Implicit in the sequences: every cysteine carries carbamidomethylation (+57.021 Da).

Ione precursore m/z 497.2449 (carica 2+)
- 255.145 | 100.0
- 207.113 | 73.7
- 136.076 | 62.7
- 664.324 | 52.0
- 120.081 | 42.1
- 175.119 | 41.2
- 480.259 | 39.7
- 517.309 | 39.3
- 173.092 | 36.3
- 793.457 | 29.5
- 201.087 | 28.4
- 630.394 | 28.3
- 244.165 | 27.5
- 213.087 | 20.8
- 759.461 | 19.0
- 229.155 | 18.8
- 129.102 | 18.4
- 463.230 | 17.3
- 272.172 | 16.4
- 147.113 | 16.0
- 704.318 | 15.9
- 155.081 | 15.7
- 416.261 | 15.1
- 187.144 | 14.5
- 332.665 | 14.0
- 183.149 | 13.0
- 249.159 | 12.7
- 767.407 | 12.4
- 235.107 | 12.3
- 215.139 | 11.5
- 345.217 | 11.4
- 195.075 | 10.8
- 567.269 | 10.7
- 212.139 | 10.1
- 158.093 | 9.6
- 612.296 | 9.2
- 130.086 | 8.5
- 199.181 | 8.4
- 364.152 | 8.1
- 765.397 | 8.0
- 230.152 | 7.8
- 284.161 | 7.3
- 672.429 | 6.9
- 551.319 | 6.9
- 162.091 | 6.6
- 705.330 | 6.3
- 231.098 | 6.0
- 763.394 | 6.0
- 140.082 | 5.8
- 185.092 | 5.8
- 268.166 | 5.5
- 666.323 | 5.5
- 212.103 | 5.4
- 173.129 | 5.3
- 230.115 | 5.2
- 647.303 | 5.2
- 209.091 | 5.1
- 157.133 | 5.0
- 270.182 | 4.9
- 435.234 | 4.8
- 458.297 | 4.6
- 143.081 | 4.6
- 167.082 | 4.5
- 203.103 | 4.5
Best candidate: ETVPNMFR
Certainty: strong, 95%
Modifications: none
Elemental formula: C43H68N12O13S
Monoisotopic mass: 992.4750 Da
Matched intensity: 19%
Measured neutral mass: 992.475 Da
Interpreted peaks: 120.081 -> imm. F, 158.093 -> y1-NH3, 175.119 -> y1, 203.103 -> a2, 213.087 -> b2-H2O, 231.098 -> b2, 332.665 -> y5++, 567.269 -> y4, 647.303 -> y5-NH3, 664.324 -> y5, 763.394 -> y6

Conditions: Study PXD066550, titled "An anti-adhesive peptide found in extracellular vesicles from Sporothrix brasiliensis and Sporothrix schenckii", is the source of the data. The sample was obtained from Sporothrix sp. Extracellular vesicles were isolated from two sporotrichosis agents, Sporothrix brasiliensis and Sporothrix schenckii, grown on solid medium, and their protein cargo was characterised by label-free proteomics to find shared and species-specific components. Three biological replicates per species were run, mostly in technical duplicate. The proteins were cleaved with trypsin. Run on Orbitrap Exploris 480, fragmented with HCD.